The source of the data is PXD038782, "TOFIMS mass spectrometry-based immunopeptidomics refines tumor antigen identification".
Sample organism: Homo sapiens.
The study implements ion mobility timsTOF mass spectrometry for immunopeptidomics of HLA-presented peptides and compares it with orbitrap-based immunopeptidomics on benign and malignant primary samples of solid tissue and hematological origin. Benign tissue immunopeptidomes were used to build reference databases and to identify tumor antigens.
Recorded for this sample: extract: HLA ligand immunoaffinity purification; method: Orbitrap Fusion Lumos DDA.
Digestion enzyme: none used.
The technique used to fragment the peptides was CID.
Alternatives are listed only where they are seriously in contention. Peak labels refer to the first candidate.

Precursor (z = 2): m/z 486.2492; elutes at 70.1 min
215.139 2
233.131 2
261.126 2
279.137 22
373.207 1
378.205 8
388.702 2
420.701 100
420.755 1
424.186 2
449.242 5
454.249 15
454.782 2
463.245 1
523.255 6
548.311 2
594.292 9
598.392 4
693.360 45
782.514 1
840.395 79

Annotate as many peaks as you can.
279.137 y2 +M[Oxidation]L
378.205 y3 +V
449.242 y4 +A
548.311 y5 +V
261.126 b2 +YP
424.186 b3 +Y
523.255 b4 +V
594.292 b5 +A
693.360 b6 +V
840.395 b7 +M[Oxidation]
215.139 y2-CH4SO
233.131 a2
454.249 p-CH4SO 2+

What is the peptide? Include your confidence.
YPYVAVM[Oxidation]L (very strong)

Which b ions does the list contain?
b2, b3, b4, b5, b6 and b7.

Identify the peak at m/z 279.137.
Identity of m/z 279.137: y2 - the last 2 residues (ML), charge 1+.